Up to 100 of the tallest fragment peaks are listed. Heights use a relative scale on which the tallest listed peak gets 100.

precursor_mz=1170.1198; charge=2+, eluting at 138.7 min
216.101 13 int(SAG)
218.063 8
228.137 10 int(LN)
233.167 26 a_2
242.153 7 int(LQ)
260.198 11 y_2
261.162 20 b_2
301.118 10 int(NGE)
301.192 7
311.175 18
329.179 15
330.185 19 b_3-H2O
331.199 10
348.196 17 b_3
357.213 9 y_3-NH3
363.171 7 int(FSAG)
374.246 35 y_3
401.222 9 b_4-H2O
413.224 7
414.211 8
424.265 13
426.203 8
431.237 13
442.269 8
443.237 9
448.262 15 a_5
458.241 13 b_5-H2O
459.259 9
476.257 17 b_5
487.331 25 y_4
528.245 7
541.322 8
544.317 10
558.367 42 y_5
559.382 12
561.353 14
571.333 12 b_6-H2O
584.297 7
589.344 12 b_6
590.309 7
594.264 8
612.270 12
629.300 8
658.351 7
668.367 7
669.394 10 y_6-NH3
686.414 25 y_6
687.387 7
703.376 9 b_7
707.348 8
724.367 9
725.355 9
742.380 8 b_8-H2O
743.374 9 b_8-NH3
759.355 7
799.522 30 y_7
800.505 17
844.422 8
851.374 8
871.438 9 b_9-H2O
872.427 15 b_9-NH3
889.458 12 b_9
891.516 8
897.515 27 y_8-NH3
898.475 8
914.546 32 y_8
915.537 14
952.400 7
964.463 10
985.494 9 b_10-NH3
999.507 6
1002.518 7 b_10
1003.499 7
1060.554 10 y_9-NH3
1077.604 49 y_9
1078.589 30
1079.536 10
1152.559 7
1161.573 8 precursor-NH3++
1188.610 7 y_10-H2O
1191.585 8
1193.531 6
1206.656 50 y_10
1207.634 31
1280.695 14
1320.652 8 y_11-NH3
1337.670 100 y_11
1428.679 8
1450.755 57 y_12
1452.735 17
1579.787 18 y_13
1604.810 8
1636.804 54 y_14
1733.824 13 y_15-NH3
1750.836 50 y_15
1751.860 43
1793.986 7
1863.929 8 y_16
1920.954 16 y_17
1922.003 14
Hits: {"LFSAGLNGEIMEYDLQALNIK": "99%"}
Modified residues: none
Elemental formula: C105H167N25O33S
Calculated mass: 2338.1879 Da
Bond coverage: 18 of 20
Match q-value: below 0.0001

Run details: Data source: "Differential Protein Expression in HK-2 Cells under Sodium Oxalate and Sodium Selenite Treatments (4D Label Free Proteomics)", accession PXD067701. organism=Homo sapiens. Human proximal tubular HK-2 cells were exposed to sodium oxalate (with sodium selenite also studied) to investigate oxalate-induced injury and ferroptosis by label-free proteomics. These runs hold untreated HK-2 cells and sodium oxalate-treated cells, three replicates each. The sample: strain: HK-2; material: cells. Digestion was done with trypsin. Spectra from Q Exactive, fragmentation method HCD.